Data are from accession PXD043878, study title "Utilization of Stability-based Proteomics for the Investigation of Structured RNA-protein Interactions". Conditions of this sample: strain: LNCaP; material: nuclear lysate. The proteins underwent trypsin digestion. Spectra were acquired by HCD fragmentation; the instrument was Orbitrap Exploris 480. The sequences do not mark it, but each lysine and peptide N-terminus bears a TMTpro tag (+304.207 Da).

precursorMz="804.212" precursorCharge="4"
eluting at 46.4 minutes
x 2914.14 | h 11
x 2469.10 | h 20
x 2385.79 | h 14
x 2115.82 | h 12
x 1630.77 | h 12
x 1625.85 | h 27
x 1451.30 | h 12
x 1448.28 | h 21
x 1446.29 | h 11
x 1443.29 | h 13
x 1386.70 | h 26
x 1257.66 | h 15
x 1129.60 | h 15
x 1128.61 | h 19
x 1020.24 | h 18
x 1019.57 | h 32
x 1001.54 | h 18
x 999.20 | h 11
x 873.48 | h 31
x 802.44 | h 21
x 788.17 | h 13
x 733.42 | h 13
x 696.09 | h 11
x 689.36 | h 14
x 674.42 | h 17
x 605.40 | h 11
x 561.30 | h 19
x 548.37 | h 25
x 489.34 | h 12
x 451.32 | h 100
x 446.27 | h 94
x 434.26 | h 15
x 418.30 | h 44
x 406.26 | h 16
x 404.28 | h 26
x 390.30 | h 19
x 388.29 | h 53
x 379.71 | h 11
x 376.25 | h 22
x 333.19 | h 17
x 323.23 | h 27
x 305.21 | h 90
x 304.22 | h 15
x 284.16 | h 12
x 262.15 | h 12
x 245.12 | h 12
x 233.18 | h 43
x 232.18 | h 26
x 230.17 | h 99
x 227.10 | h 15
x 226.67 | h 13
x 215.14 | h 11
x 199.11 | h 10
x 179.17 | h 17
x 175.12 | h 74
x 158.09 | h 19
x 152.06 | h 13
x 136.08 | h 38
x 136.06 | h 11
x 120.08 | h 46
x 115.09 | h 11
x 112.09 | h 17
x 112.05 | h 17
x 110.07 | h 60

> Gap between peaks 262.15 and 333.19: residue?
Here the gap is 71.04, a match for alanine (A) with its residue mass of 71.04.

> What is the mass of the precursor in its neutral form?
3212.819 Da, found by subtracting 1.00728 from the m/z and multiplying the difference by 4.

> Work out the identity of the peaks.
175.12 -> y1; 262.15 -> y2; 333.19 -> y3; 446.27 -> y4; 561.30 -> y5; 689.36 -> y6; 802.44 -> y7; 873.48 -> y8; 1001.54 -> y9; 1129.60 -> y10; 1257.66 -> y11; 1386.70 -> y12; 1630.77 -> y14; 418.30 -> b1; 158.09 -> y1-NH3; 245.12 -> y2-NH3; 390.30 -> a1; 112.09 -> imm(R-NH3); 305.21 -> intact tag

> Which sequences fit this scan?
LSKLTKEDEQQQALQDIASR (confident, 99%)